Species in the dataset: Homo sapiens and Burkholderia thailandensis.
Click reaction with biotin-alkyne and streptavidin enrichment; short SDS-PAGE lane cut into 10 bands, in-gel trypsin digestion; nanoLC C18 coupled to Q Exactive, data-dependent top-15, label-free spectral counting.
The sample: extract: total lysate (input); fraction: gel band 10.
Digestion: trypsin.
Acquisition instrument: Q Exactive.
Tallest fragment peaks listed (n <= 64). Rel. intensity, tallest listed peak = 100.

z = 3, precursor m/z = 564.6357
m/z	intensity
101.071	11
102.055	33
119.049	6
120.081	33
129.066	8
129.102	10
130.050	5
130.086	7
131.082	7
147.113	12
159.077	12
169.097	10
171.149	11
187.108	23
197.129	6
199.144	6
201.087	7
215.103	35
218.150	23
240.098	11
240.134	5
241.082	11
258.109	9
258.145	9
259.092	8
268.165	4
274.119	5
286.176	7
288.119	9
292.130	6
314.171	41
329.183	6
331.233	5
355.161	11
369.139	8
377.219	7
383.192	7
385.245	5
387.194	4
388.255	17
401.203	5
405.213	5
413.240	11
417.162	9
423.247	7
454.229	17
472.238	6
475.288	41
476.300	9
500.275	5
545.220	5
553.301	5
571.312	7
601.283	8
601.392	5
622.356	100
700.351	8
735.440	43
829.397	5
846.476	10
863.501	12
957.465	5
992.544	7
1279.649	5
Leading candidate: VDVVSAEEQIFSGLAK
Assignment confidence: almost certain
Other candidates: none
Mods: none; Molecular formula: C75H122N18O26; Theoretical neutral mass: 1690.8778 Da; Explained intensity: 84%; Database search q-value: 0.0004; From protein: ATP synthase epsilon chain (atpC, Q2STF0); Precursor neutral mass: 1690.885 Da
What each peak is: 147.113: y(1)+, 218.150: y(2)+, 331.233: y(3)+, 388.255: y(4)+, 475.288: y(5)+, 622.356: y(6)+, 735.440: y(7)+, 863.501: y(8)+, 992.544: y(9)+, 1279.649: y(12)+, 215.103: b(2)+, 314.171: b(3)+, 413.240: b(4)+, 500.275: b(5)+, 571.312: b(6)+, 700.351: b(7)+, 829.397: b(8)+, 129.102: y(1)-H2O+, 130.086: y(1)-NH3+, 846.476: y(8)-NH3+, 423.247: y(8)-H2O++, 553.301: b(6)-H2O+, 187.108: a(2)+, 286.176: a(3)+, 385.245: a(4)+, 131.082: internal SA-CO, 159.077: internal SA, 171.149: internal VV-CO, 199.144: internal VV, 201.087: internal AE, 240.098: internal EQ-H2O, 240.134: internal VSA-H2O, 241.082: internal EE-H2O, 258.109: internal EQ, 258.145: internal VSA, 259.092: internal EE, 274.119: internal FSG-H2O, 288.119: internal SAE, 292.130: internal FSG, 329.183: internal SGLA, 401.203: internal DVVS, 405.213: internal IFSG, 417.162: internal SAEE, 101.071: Imm-Q, 102.055: Imm-E, 120.081: Imm-F